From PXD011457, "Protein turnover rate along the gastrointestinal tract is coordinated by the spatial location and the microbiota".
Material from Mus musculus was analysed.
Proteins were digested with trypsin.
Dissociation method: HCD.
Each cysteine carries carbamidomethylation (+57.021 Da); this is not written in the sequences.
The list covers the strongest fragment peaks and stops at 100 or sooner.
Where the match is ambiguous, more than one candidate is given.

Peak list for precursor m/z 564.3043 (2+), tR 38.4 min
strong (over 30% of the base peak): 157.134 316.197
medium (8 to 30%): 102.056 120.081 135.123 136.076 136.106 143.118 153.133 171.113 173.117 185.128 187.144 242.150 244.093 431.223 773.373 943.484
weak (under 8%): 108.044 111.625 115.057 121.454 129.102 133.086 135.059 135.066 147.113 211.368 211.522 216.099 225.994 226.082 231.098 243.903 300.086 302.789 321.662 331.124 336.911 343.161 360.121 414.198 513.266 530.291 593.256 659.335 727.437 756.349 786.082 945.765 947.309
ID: ALGLNEVDYK(+6.02)
Conf.: high, 99%
Modified residues: a heavy SILAC label on K10; Theoretical neutral mass: 1126.5966 Da; Precursor error: -2.2 ppm; Backbone bonds with an ion: 8 of 9; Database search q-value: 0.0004; Protein: Unconventional myosin-VI (Myo6, Q64331); Taxon: Mus musculus; Measured neutral mass: 1126.594 Da; Order taken from the database: A1-L2
Marked peaks:
157.13 → a2
316.20 → y2
185.13 → b2
244.09 → NE internal
242.15 → b3
943.48 → y8
153.13 → y1
143.12 → LG-CO internal
135.12 → y1-H2O
431.22 → y3
136.11 → y1-NH3
773.37 → y6
171.11 → LG internal
102.06 → E immonium
136.08 → Y immonium
530.29 → y4
226.08 → NE-H2O internal
414.20 → y3-NH3
216.10 → NE-CO internal
343.16 → NEV internal
513.27 → y4-NH3
756.35 → y6-NH3
321.66 → y5-NH3^2
659.34 → y5